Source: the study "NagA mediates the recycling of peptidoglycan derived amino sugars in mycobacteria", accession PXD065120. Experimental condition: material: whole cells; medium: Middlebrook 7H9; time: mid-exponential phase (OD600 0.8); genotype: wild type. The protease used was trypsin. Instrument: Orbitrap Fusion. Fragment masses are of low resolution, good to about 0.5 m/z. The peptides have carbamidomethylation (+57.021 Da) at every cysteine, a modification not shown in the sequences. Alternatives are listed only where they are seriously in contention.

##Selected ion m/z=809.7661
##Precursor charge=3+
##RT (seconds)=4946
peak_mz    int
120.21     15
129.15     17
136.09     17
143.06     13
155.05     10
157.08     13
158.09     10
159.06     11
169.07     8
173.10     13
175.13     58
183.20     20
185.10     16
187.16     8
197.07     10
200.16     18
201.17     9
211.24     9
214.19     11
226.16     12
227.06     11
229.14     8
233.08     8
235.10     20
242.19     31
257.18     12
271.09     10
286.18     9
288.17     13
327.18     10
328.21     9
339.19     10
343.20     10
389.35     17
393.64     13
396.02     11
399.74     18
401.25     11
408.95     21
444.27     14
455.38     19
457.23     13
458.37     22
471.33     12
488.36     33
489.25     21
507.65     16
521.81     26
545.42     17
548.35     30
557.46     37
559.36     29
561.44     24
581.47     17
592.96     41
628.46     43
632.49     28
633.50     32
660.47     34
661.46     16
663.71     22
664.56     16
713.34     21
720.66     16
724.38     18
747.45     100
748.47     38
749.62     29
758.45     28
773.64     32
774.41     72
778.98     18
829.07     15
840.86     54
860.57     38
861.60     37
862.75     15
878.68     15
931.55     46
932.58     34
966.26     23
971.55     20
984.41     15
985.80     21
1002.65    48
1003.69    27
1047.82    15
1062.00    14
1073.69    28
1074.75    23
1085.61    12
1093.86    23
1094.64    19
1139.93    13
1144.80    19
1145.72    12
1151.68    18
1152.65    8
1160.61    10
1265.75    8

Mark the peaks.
{"747.45": "y7", "175.13": "y1", "840.86": "b19^2", "1002.65": "y10", "931.55": "y9", "748.47": "y7 isotope", "860.57": "y8", "660.47": "y6", "932.58": "y9 isotope", "488.36": "y4", "633.50": "b14-H2O^2", "242.19": "b3", "559.36": "y5", "1073.69": "y11", "1003.69": "y10 isotope", "1093.86": "y23^2", "1074.75": "y11 isotope", "713.34": "b8 or b16^2", "1144.80": "y12", "129.15": "b2", "389.35": "y3", "661.46": "y6 isotope", "288.17": "y2", "1145.72": "y12 isotope", "471.33": "y4-NH3", "214.19": "a3", "339.19": "b4"}

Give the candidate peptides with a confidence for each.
{"AGLPGSTEDKGAQAAAAALSTAVTLR": 0.99}

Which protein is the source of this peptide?
6,7-dimethyl-8-ribityllumazine synthase (ribH, I7FD83), residues 128 to 153.

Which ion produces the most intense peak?
m/z 747.45, ion y7, the last 7 residues (STAVTLR), charge 1+.

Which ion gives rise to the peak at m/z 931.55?
m/z 931.55: y9, the last 9 residues (ALSTAVTLR), charge 1+.

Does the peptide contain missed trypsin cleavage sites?
No cut occurred after K10, so the count is 1.